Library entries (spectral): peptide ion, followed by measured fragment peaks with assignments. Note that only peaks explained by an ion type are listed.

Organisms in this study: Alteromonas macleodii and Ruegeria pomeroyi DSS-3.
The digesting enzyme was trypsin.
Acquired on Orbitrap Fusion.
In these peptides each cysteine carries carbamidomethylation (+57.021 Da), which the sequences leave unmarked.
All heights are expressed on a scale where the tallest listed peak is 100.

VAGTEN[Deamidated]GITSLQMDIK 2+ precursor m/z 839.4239
1507.74: 14 y14; 1349.66: 28 y12; 1331.65: 16 y12-H2O;
1220.62: 63 y11; 1105.59: 32 y10; 1048.56: 34 y9;
935.48: 100 y8; 834.44: 36 y7; 830.91: 18 p-NH3²⁺;
747.40: 12 y6; 634.32: 30 y5; 506.26: 23 y4;
440.21: 14 b5-H2O; 375.22: 22 y3; 329.18: 17 b4;
311.17: 20 b4-H2O; 260.20: 31 y2; 230.11: 74 internal-AGT;
228.13: 33 b3; 212.10: 22 internal-AGT-H2O; 171.11: 53 b2
Assignment confidence: very strong